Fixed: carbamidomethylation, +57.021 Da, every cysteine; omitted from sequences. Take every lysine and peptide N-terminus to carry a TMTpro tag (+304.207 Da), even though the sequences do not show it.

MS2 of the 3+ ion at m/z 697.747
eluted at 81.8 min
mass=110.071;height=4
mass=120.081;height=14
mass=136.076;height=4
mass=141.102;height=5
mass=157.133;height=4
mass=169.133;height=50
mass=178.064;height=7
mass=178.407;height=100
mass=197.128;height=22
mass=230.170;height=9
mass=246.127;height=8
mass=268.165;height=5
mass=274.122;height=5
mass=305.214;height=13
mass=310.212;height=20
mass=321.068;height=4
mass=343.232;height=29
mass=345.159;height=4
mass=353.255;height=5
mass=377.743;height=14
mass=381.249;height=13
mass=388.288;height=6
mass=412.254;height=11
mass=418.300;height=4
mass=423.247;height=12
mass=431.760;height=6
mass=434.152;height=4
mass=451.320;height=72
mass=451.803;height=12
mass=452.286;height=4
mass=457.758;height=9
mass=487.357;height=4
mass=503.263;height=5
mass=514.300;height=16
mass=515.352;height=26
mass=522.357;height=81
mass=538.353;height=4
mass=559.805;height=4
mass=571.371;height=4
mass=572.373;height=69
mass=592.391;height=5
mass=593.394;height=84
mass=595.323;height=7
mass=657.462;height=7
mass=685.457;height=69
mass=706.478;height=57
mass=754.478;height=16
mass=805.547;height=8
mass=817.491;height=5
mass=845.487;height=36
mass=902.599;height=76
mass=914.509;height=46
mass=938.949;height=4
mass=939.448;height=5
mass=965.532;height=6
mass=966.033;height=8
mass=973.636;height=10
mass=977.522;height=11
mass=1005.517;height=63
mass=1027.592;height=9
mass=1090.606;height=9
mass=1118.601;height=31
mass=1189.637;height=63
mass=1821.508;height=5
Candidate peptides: {"PIGLCCIAPVLAAK": 0.99}
Formula: C82[13C]14H165N19[15N]4O23S2; Theoretical neutral mass: 2090.2241 Da; Explained intensity: 71%; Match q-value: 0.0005; Protein: Glutamine amidotransferase-like class 1 domain-containing protein 3, mitochondrial (GATD3, P0DPI2); Residues: 172-185; Taxon: Homo sapiens
Ion assignments: 169.13 PV-CO internal | 197.13 PV internal | 246.13 LC-CO internal | 268.17 APV internal | 274.12 LC internal | 305.21 tag ion | 310.21 PVL internal | 321.07 CC internal | 345.16 CIA internal | 381.25 IAPV internal | 434.15 LCC internal | 451.32 y1 | 451.80 y6^2 | 452.29 PVLAA internal | 487.36 a2 | 515.35 b2 | 522.36 y2 | 572.37 b3 | 593.39 y3 | 657.46 a4 | 685.46 b4 | 706.48 y4 | 805.55 y5 | 817.49 a5 | 845.49 b5 | 902.60 y6 | 973.64 y7 | 977.52 a6 | 1005.52 b6 | 1090.61 a7 | 1118.60 b7 | 1189.64 b8

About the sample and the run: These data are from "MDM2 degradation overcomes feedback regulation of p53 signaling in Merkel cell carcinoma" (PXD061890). In terms of species, the sample is from Homo sapiens. The proteins were cleaved with trypsin. Setup: Orbitrap Fusion Lumos, HCD.